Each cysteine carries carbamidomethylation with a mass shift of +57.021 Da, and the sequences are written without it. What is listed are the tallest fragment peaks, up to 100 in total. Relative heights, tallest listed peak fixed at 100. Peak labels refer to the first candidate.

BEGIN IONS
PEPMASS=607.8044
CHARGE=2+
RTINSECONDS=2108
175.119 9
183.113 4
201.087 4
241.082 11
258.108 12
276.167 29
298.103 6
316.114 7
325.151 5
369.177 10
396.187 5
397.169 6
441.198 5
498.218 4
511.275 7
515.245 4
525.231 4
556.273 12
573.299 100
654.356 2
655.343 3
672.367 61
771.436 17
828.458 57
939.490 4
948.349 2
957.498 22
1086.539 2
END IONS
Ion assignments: y1 at 175.119 | y2 at 276.167 | y5 at 573.299 | y6 at 672.367 | y7 at 771.436 | y8 at 828.458 | y9 at 957.498 | y10 at 1086.539 | b3 at 258.108 | y5-NH3 at 556.273 | y6-H2O at 654.356 | y6-NH3 at 655.343 | y9-H2O at 939.490 | b6-H2O at 525.231 | int. AE at 201.087 | int. EEG-H2O at 298.103 | int. EEG at 316.114
Candidate: GAEEGVVPAETR, 0.99
PTMs: none
Elemental formula: C50H83N15O20
Matched intensity: 85%
Bond coverage: 8 of 11
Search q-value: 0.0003

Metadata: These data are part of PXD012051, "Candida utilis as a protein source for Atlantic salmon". Organism(s): Salmo salar. Conditions of this sample: material: blood plasma. Enzyme used for proteolysis: trypsin. Analysis was carried out on Q Exactive.